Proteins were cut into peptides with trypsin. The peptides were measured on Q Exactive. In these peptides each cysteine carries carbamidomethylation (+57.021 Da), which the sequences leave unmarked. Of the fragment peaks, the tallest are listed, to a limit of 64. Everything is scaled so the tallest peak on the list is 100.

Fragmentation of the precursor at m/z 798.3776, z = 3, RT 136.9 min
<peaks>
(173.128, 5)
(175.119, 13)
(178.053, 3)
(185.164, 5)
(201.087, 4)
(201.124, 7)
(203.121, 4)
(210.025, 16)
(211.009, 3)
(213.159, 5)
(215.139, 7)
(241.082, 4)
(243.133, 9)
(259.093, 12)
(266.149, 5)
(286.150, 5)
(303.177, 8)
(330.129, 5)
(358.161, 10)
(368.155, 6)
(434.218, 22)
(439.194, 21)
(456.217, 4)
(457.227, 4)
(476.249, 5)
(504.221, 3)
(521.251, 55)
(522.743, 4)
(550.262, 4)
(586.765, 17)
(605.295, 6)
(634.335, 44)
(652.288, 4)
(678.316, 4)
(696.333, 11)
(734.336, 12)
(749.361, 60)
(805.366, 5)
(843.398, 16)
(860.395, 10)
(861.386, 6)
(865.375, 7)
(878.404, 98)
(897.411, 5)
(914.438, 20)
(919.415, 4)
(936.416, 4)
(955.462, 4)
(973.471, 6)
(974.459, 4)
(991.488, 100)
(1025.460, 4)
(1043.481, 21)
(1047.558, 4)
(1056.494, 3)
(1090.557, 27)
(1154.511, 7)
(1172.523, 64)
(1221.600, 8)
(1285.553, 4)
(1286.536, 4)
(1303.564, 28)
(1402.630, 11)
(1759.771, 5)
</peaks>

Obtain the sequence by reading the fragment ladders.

Precursor m/z 798.3776, charge 3+, neutral mass 2392.111 Da.

Series: y; read from: C-terminus; start: water plus a proton (19.018):
y1 175.119: +156.101 = R
y2 303.177: +128.058 = Q
y3 434.218: +131.041 = M
y4 521.251: +87.033 = S
y5 634.335: +113.084 = L/I
y6 749.361: +115.026 = D
y7 878.404: +129.043 = E
y8 991.488: +113.084 = L/I
y9 1090.557: +99.069 = V
y10 1221.600: +131.043 = M
Step from the last y ion to MH+: 1171.52 = residues left unassigned

Starting from a proton (1.007), the b series reads from the N-terminus:
b? 368.155: +367.148 = residues left unassigned
b? 439.194: +71.039 = A
b? 696.333: +257.139 = possibly E + K, or R + T
b? 843.398: +147.065 = F
b? 914.438: +71.040 = A
b? 1043.481: +129.043 = E
b? 1172.523: +129.042 = E
b? 1303.564: +131.041 = M
b? 1402.630: +99.066 = V
b? 1759.771: +357.141 = residues left unassigned

From these steps alone: <gap 367.148>A<gap 257.139>FAEEMVLEDLSMQR. Read L as L or I.

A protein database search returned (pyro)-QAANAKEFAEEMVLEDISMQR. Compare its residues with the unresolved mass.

(pyro)-QAAN weighs 367.149, for the gap of 367.148.
KE weighs 257.138, for the gap of 257.139.
The peptide's calculated mass is 2392.104 Da.

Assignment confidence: firm
What each peak is: y1 = 175.119, y2 = 303.177, y3 = 434.218, y4 = 521.251, y5 = 634.335, y6 = 749.361, y7 = 878.404, y8 = 991.488, y9 = 1090.557, y10 = 1221.600, b4 = 368.155, b5 = 439.194, b7 = 696.333, b8 = 843.398, b9 = 914.438, b10 = 1043.481, b11 = 1172.523, b11^2+ = 586.765, b12 = 1303.564, b12^2+ = 652.288, b13 = 1402.630, b16 = 1759.771, y2-17 = 286.150, y4-17 = 504.221, y7-18 = 860.395, y7-17 = 861.386, y8-18 = 973.471, y8-17 = 974.459, b6-17 = 550.262, b7-18 = 678.316, b9-17 = 897.411, b10-18 = 1025.460, b11-18 = 1154.511, b12-18 = 1285.553, b12-17 = 1286.536, internal IS-28 = 173.128, internal VL-28 = 185.164, internal AE = 201.087, internal IS = 201.124, internal VL = 213.159, internal LE-28 = 215.139, internal EE-18 = 241.082, internal LE = 243.133, internal EE = 259.093, internal AEE = 330.129, internal LED = 358.161, internal VLED = 457.227, internal AKEF = 476.249